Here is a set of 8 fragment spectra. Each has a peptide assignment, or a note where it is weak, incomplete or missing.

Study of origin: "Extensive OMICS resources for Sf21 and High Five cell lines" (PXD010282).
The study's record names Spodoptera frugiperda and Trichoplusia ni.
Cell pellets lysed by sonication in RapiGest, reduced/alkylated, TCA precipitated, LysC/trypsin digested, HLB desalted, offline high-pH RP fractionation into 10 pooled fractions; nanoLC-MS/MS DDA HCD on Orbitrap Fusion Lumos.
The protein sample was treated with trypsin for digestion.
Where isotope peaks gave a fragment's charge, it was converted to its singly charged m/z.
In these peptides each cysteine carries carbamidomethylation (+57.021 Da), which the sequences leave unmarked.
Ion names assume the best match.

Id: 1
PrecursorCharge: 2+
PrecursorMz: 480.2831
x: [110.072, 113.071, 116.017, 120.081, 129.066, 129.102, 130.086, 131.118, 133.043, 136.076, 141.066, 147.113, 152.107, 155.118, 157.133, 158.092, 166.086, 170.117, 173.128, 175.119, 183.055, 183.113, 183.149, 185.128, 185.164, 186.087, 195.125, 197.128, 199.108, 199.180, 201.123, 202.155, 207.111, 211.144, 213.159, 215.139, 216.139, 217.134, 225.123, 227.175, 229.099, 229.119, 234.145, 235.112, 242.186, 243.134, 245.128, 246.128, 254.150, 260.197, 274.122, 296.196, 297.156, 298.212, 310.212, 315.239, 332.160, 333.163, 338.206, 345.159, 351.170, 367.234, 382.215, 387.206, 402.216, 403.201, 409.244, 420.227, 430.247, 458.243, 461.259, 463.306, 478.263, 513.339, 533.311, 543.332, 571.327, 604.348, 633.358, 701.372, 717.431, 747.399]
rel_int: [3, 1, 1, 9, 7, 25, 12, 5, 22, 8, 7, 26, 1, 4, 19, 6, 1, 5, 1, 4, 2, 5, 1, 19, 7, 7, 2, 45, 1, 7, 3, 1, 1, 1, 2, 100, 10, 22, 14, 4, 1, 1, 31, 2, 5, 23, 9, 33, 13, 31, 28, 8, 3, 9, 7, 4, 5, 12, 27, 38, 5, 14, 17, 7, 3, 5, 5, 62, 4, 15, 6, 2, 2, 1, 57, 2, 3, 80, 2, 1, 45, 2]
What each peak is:
- 147.113: y1 +K
- 260.197: y2 +L
- 420.227: y3 +C
- 533.311: y4 +L
- 604.348: y5 +A
- 717.431: y6 +L
- 243.134: b2 +EL
- 129.102: y1-H2O
- 130.086: y1-NH3
- 242.186: y2-H2O
- 402.216: y3-H2O
- 403.201: y3-NH3
- 225.123: b2-H2O
- 338.206: b3-H2O
- 409.244: b4-H2O
- 215.139: a2
- 157.133: LA-CO internal
- 185.128: LA internal
- 199.180: LL-CO internal
- 227.175: LL internal
- 246.128: LC-CO internal
- 274.122: LC internal
- 298.212: LLA internal
- 345.159: ALC internal
- 387.206: LCL internal
- 458.243: LALC internal
- 133.043: imm. C(cam)
Candidate peptides:
1. ELLALCLK | 98%
Modified residues: only the fixed ones
Order taken from the database: E1-L2

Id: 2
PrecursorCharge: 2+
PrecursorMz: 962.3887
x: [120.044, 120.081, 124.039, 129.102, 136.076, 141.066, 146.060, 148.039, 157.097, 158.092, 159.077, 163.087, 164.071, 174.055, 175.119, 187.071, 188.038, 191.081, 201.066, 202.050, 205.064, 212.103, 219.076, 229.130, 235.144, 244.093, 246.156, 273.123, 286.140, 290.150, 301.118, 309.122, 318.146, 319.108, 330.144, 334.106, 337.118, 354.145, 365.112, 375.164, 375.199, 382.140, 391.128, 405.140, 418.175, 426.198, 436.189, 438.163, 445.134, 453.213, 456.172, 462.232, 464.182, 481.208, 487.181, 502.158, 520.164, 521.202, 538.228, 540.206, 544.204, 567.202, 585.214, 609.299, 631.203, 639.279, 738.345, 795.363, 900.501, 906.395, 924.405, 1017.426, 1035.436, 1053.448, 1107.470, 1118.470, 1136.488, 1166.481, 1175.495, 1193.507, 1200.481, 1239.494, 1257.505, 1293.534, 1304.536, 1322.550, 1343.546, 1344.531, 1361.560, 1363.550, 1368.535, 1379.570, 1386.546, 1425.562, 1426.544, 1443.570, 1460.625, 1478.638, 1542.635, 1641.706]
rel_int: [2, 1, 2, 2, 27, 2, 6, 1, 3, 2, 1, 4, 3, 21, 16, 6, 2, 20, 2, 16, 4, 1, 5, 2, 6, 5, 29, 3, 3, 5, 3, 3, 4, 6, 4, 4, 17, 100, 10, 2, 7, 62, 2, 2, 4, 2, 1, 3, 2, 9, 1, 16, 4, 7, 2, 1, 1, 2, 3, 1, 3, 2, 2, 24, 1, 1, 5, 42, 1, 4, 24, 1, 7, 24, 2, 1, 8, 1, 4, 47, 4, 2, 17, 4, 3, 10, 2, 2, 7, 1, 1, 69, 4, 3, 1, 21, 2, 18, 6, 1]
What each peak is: -
Candidate peptides: unknown

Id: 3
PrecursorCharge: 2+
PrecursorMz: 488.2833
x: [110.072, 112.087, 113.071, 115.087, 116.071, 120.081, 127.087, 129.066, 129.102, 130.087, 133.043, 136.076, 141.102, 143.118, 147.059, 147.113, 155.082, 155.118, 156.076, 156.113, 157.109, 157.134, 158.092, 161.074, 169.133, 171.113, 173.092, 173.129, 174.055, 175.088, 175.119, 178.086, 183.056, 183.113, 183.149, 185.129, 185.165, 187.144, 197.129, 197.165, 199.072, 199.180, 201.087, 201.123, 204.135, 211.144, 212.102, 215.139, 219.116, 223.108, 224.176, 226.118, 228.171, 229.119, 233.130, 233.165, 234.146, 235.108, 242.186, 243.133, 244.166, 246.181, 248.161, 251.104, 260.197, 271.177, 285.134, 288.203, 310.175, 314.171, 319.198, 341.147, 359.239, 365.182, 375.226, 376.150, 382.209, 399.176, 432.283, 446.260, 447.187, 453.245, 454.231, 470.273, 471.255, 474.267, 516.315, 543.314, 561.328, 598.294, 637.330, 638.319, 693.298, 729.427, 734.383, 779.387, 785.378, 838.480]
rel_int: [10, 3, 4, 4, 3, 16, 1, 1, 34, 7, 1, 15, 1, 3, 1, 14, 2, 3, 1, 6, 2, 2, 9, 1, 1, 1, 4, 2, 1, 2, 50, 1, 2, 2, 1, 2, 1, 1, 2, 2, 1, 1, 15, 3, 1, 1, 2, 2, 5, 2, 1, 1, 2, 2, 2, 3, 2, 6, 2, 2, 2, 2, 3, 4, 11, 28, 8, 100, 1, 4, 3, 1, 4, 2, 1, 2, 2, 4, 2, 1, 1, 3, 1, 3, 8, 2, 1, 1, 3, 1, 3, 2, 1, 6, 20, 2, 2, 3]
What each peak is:
- 175.119: y1 +R
- 288.203: y2 +L
- 359.239: y3 +A
- 474.267: y4 +D
- 637.330: y5 +Y
- 734.383: y6 +P
- 242.186: b2 +KL
- 157.109: y1-H2O
- 158.092: y1-NH3
- 271.177: y2-NH3
- 224.176: b2-H2O
- 157.134: AL-CO internal
- 183.149: LP-CO internal
- 185.129: AL internal
- 211.144: LP internal
- 376.150: PYD internal
- 447.187: PYDA internal
- 112.087: imm. R-NH3
- 136.076: imm. Y
Candidate peptides:
1. KLPYDALR | 90%
Modified residues: none
Order taken from the database: K1-L2

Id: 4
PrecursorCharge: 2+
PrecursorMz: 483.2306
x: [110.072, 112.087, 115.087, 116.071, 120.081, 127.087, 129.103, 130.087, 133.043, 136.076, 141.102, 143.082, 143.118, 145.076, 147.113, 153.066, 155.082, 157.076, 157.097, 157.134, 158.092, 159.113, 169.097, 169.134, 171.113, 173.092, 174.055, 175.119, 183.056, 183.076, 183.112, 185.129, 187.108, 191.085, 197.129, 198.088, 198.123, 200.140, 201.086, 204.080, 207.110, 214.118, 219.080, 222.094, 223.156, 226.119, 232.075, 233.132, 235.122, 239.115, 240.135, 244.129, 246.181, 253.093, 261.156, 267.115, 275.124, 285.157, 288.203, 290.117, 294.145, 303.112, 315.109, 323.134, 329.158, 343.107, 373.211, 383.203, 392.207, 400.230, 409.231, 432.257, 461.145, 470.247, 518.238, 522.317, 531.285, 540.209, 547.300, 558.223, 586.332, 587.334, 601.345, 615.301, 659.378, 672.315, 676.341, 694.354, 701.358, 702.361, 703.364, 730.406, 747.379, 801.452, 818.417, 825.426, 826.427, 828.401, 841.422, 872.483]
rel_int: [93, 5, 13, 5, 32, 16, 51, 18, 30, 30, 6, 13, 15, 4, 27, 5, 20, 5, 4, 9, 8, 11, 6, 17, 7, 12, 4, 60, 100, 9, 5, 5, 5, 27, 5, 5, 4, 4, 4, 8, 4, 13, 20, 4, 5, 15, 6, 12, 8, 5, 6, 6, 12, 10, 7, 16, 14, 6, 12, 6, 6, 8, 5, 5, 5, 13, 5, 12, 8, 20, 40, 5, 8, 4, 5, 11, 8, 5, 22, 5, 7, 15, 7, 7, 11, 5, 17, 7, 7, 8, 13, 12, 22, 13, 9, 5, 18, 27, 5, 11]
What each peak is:
- 175.119: y1 +R
- 400.230: y3 +PQ
- 547.300: y4 +F
- 676.341: y5 +E
- 747.379: y6 +A
- 818.417: y7 +A
- 219.080: b2 +M[+15.9949]A
- 290.117: b3 +A
- 158.092: y1-NH3
- 383.203: y3-NH3
- 155.082: b2-CH4SO
- 226.119: b3-CH4SO
- 191.085: a2
- 112.087: imm. R-NH3
- 120.081: imm. F
Candidate peptides:
1. M[+15.9949]AAEFPQR | 90%
Modified residues: oxidation on M1
Order taken from the database: P6-Q7

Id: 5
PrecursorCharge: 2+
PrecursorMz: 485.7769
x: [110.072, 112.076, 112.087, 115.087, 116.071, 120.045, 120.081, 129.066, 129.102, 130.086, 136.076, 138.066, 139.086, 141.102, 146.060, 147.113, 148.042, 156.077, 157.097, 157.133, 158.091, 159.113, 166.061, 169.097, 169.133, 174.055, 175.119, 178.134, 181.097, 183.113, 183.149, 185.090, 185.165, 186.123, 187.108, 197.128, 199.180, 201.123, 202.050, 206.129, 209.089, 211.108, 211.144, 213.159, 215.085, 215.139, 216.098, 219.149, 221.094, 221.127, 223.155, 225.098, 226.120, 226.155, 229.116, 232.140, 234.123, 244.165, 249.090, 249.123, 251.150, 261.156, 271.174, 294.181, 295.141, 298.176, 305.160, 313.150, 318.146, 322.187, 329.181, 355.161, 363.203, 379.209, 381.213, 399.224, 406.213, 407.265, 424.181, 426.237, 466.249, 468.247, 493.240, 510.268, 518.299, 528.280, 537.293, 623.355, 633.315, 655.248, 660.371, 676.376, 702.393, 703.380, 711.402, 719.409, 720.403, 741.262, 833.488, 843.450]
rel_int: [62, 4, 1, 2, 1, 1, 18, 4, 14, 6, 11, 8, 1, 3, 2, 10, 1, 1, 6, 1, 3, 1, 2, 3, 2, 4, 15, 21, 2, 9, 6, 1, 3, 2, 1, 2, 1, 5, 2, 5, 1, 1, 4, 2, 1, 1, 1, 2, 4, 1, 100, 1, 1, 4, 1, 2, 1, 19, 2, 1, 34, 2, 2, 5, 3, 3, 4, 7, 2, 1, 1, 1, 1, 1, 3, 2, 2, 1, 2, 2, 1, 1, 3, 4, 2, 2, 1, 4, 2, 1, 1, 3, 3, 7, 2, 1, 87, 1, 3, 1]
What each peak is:
- 175.119: y1 +R
- 322.187: y2 +F
- 510.268: y4 +ST
- 623.355: y5 +L
- 720.403: y6 +P
- 833.488: y7 +I
- 251.150: b2 +HI
- 158.091: y1-NH3
- 305.160: y2-NH3
- 406.213: y3-NH3
- 493.240: y4-NH3
- 702.393: y6-H2O
- 703.380: y6-NH3
- 223.155: a2
- 183.113: LS-H2O internal
- 183.149: IP-CO internal
- 201.123: LS internal
- 211.144: IP internal
- 221.127: TF-CO internal
- 249.123: TF internal
- 298.176: PLS internal
- 399.224: PLST internal
- 110.072: imm. H
- 112.087: imm. R-NH3
- 120.081: imm. F
Candidate peptides:
1. HIPLSTFR | 95%
Modified residues: none
Order taken from the database: S5-T6

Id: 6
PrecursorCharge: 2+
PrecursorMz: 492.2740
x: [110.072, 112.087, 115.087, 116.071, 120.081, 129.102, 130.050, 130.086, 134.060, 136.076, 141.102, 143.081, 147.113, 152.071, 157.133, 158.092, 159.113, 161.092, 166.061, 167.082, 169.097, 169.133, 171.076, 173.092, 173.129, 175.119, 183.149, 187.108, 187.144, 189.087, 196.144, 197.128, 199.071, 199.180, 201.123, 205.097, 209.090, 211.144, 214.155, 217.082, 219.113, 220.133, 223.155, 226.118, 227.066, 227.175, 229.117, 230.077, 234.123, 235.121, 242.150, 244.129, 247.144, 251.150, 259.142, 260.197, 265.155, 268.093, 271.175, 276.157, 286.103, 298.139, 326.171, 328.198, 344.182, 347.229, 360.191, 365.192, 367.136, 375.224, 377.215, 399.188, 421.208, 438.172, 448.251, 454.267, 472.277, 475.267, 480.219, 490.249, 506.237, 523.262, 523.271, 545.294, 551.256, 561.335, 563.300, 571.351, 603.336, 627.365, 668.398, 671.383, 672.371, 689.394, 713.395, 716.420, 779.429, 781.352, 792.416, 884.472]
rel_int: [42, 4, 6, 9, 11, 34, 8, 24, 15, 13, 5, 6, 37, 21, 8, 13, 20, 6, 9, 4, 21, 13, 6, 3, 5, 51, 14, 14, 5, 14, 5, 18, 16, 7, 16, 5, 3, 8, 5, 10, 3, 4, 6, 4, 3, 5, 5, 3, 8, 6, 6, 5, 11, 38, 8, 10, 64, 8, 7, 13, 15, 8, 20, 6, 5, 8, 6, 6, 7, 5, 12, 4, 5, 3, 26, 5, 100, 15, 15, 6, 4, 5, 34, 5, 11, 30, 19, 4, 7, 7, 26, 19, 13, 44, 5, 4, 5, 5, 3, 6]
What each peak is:
- 147.113: y1 +K
- 375.224: y3 +ID
- 472.277: y4 +P
- 571.351: y5 +V
- 668.398: y6 +P
- 884.472: y8 +SE
- 187.108: b2 +VS
- 129.102: y1-H2O
- 130.086: y1-NH3
- 244.129: y2-H2O
- 454.267: y4-H2O
- 779.429: y7-H2O
- 169.097: b2-H2O
- 298.139: b3-H2O
- 159.113: a2
- 326.171: EPV internal
Candidate peptides:
1. VSEPVPIDK | 98%
Modified residues: none
Order taken from the database: I7-D8

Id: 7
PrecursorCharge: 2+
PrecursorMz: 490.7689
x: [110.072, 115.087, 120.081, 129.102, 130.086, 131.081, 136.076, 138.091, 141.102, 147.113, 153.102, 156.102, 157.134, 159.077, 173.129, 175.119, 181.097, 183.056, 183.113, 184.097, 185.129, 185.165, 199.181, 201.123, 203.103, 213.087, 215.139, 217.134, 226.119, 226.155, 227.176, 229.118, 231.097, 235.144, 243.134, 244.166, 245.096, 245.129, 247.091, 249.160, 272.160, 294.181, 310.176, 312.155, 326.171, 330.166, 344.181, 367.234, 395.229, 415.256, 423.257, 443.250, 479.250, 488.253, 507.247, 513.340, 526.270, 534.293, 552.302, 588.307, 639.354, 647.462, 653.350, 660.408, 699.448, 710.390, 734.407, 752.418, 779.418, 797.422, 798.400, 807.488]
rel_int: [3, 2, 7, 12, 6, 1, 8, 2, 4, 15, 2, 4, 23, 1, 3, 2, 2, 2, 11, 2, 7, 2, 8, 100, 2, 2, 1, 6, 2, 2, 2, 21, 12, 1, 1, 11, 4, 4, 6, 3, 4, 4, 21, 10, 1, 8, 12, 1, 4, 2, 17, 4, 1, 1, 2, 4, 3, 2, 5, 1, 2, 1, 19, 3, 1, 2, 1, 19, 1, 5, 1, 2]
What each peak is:
- 147.113: y1 +K
- 310.176: y2 +Y
- 423.257: y3 +L
- 552.302: y4 +E
- 653.350: y5 +T
- 752.418: y6 +V
- 229.118: b2 +DL
- 129.102: y1-H2O
- 130.086: y1-NH3
- 534.293: y4-H2O
- 734.407: y6-H2O
- 201.123: a2
- 203.103: TE-CO internal
- 213.087: TE-H2O internal
- 215.139: EL-CO internal
- 231.097: TE internal
- 243.134: EL internal
- 312.155: VTE-H2O internal
- 326.171: TEL-H2O internal
- 330.166: VTE internal
- 344.181: TEL internal
- 443.250: LVTE internal
- 507.247: TELY internal
- 136.076: imm. Y
Candidate peptides:
1. DLVTELYK | 95%
Modified residues: none
Order taken from the database: D1-L2

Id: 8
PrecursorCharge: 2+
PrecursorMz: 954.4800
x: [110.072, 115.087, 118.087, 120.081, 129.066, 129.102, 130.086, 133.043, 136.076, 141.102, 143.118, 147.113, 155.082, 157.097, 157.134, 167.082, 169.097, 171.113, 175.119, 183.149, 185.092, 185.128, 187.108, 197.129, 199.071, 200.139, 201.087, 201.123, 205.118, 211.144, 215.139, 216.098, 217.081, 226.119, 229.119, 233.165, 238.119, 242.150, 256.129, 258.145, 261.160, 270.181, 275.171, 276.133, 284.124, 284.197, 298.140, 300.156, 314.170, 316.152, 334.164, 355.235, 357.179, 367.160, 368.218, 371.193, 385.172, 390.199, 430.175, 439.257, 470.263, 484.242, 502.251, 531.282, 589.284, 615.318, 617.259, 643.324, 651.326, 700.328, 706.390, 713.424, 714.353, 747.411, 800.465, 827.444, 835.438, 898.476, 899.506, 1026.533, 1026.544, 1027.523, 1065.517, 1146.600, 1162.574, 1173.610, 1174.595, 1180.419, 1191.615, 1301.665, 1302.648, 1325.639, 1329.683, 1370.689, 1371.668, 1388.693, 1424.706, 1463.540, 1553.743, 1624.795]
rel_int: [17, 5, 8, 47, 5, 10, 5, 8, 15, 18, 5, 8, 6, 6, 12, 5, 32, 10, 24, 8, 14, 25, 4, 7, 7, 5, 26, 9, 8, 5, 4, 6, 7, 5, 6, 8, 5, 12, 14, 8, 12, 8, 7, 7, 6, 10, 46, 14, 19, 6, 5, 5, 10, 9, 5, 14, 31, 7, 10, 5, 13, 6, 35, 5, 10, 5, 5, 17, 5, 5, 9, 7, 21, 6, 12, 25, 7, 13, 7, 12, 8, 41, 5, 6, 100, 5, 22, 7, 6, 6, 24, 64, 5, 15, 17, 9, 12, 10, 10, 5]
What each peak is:
- 118.087: y1 +V
- 205.118: y2 +S
- 334.164: y3 +E
- 502.251: y5 +PA
- 589.284: y6 +S
- 226.119: b2 +QP
- 1191.615: b11
- 187.108: y2-H2O
- 316.152: y3-H2O
- 484.242: y5-H2O
- 643.324: b6-NH3
- 714.353: b7-NH3
- 827.444: b8-NH3
- 898.476: b9-NH3
- 1026.533: b10-H2O
- 1027.523: b10-NH3
- 1173.610: b11-H2O
- 1174.595: b11-NH3
- 1301.665: b12-H2O
- 1302.648: b12-NH3
- 1388.693: b13-H2O
- 238.119: SPA-H2O internal
- 256.129: SPA internal
- 298.140: PAE internal
- 314.170: LAE internal
- 385.172: SPAE internal
- 110.072: imm. H
- 120.081: imm. F
Candidate peptides:
1. QPSPIHALAEFQSPAESV | 90%
Modified residues: none
Order taken from the database: Q1-P2, S3-F11, P14-A15